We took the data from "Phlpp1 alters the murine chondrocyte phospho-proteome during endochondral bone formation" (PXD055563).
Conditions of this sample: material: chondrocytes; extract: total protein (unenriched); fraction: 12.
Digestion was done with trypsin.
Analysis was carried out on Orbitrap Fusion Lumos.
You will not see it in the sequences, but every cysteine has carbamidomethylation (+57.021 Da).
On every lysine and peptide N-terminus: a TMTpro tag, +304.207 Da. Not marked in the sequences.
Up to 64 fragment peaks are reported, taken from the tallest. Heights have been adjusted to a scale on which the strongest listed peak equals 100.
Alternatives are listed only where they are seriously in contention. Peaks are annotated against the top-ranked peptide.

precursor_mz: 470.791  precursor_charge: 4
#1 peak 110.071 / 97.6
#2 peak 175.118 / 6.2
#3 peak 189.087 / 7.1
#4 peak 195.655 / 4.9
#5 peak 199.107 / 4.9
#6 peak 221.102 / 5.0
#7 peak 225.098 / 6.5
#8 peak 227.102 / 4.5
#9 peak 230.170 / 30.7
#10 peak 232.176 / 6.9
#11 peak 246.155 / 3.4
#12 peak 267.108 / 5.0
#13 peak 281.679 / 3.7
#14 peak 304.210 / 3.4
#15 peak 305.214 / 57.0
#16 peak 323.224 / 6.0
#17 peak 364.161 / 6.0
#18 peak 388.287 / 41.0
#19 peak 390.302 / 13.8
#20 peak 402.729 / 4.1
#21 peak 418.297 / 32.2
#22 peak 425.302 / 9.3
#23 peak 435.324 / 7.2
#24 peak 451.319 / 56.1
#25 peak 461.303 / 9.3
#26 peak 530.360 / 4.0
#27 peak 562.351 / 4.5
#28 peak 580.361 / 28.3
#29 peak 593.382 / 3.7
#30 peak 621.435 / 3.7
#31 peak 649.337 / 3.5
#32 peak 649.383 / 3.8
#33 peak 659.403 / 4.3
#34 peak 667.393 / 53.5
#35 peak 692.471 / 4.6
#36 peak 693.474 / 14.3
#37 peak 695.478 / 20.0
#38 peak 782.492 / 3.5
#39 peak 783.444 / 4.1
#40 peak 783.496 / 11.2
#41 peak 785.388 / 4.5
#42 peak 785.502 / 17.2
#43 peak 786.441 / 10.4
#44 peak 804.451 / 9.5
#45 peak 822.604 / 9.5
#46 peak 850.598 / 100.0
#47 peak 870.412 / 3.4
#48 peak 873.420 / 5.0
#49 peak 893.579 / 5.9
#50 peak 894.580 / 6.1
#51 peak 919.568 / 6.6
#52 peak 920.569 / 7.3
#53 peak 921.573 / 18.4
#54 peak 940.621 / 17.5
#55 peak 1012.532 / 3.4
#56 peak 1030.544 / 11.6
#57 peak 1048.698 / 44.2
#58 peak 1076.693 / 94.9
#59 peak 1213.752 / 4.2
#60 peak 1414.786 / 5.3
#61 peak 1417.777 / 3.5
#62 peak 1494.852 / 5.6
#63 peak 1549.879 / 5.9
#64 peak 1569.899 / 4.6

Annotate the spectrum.
451.319 [y1 +K], 580.361 [y2 +E], 667.393 [y3 +S], 804.451 [y4 +H], 402.729 [y4 2+], 1030.544 [y6 +PE], 418.297 [b1 +I], 850.598 [b2 +K], 1076.693 [b4 +PE], 1213.752 [b5 +H], 562.351 [y2-H2O], 281.679 [y2-H2O 2+], 649.383 [y3-H2O], 786.441 [y4-H2O], 1012.532 [y6-H2O], 390.302 [a1], 822.604 [a2], 1048.698 [a4], 199.107 [int PE-CO], 225.098 [int HS], 227.102 [int PE], 267.108 [int EH], 364.161 [int PEH], 530.360 [int KP], 659.403 [int KPE], 110.071 [Imm-H], 305.214 [intact tag]

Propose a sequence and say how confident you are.
IKPEHSEK, probability 0.99

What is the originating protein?
Calpastatin (Cast, P51125), residues 677 to 684.

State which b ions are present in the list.
b1, b2, b4 and b5.

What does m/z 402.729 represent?
The peak at m/z 402.729 comes from y4 2+, that is, the last 4 residues (HSEK), charge 2+.

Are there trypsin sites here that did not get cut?
Zero missed sites.